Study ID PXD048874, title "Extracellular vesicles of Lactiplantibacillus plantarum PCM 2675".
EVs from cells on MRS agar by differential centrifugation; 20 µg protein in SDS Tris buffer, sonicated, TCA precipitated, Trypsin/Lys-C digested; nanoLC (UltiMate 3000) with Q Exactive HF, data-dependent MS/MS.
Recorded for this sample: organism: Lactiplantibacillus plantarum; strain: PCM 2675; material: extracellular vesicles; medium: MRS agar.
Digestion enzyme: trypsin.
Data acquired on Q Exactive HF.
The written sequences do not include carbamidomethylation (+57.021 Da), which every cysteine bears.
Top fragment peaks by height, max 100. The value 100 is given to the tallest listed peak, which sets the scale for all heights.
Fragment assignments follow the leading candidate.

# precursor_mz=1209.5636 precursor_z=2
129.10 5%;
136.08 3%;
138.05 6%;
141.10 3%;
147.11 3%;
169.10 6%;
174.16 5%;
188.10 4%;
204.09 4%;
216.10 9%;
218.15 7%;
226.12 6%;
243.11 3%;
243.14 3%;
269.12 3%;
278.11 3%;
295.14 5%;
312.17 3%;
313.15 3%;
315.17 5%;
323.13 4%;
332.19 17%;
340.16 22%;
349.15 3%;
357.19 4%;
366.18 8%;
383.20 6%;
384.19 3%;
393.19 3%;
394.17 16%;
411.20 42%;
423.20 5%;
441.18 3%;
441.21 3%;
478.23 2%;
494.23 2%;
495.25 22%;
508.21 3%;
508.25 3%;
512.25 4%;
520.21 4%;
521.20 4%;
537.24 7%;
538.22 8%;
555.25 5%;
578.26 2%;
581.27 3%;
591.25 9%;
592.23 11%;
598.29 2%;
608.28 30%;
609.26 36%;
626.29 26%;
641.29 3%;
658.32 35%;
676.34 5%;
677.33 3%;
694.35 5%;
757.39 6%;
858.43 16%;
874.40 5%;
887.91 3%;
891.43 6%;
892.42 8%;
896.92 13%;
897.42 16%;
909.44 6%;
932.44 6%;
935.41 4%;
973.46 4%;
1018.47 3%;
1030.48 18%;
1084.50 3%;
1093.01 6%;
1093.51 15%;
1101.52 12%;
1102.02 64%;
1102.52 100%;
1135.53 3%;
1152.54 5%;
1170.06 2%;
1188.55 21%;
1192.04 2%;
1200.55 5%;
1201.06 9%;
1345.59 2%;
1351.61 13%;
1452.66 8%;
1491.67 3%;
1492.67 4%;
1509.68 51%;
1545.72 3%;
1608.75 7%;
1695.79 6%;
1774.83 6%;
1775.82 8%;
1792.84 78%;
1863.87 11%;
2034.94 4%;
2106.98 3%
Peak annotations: 147.11 [y1]; 218.15 [y2]; 332.19 [y3]; 495.25 [y4]; 658.32 [y5]; 757.39 [y6]; 858.43 [y7]; 973.46 [y8]; 1030.48 [y9]; 1101.52 [y10]; 1188.55 [y11]; 1351.61 [y12]; 1452.66 [y13]; 1509.68 [y14]; 1608.75 [y15]; 1695.79 [y16]; 1792.84 [y17]; 896.92 [y17++]; 1863.87 [y18]; 932.44 [y18++]; 2034.94 [y20]; 1102.02 [y22++]; 1152.54 [y23++]; 216.10 [b2]; 313.15 [b3]; 384.19 [b4]; 441.21 [b5]; 555.25 [b6]; 626.29 [b7]; 909.44 [b10]; 129.10 [y1-H2O]; 315.17 [y3-NH3]; 478.23 [y4-NH3]; 641.29 [y5-NH3]; 1491.67 [y14-H2O]; 1774.83 [y17-H2O]; 1775.82 [y17-NH3]; 887.91 [y17-H2O++]; 1093.01 [y22-H2O++]; 1093.51 [y22-NH3++]; 295.14 [b3-H2O]; 366.18 [b4-H2O]; 423.20 [b5-H2O]; 537.24 [b6-H2O]; 538.22 [b6-NH3]; 608.28 [b7-H2O]; 609.26 [b7-NH3]; 891.43 [b10-H2O]; 892.42 [b10-NH3]; 188.10 [a2]; 598.29 [a7]; 1200.55 [p-H2O++]; 1201.06 [p-NH3++]; 141.10 [int PA-CO]; 169.10 [int PA]; 226.12 [int PAG]; 243.11 [int AGN]; 278.11 [int YN]; 340.16 [int PAGN]; 349.15 [int YNA]; 411.20 [int PAGNA]; 441.18 [int YYN]; 508.25 [int PAGNAP]; 136.08 [immonium Y]; 897.42 [y17++ M+1]; 1102.52 [y22++ M+1]; 1492.67 [y14-H2O M+1]
Proposed peptide: NTPAGNAPSVGTYSAGDTVYYNAK (firm, 99%)
Mods: none; Molecular formula: C105H156N28O38; Calculated monoisotopic mass: 2417.1135 Da; Error: -0.4 ppm; Matched intensity: 86%